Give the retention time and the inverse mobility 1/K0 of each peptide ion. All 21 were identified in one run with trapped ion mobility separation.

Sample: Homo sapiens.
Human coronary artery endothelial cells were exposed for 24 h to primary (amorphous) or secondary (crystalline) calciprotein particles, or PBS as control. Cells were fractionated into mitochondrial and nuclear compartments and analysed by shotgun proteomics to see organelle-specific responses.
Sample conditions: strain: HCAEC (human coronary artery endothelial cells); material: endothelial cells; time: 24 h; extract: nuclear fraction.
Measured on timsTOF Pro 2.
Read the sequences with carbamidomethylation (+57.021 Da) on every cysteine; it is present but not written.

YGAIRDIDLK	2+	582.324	19.1	0.898
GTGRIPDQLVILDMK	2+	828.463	37.3	1.100
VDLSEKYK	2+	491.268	9.7	0.842
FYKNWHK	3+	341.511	7.8	0.661
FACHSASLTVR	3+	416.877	11.8	0.781
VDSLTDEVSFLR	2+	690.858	39.8	0.963
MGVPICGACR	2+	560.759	18.3	0.856
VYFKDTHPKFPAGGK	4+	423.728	13.5	0.769
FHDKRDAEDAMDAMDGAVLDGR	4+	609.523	26.1	0.880
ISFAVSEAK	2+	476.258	30.1	0.833
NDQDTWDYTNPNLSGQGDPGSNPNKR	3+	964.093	22.4	0.967
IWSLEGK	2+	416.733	21.0	0.778
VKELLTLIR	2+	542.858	28.2	0.891
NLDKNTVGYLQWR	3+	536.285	27.4	0.832
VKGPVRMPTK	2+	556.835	8.3	0.879
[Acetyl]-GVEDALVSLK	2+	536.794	25.6	0.890
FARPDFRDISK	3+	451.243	17.5	0.764
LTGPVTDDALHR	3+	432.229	15.8	0.721
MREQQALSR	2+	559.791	7.5	0.875
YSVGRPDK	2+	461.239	17.6	0.786
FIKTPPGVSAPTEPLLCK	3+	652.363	32.0	0.905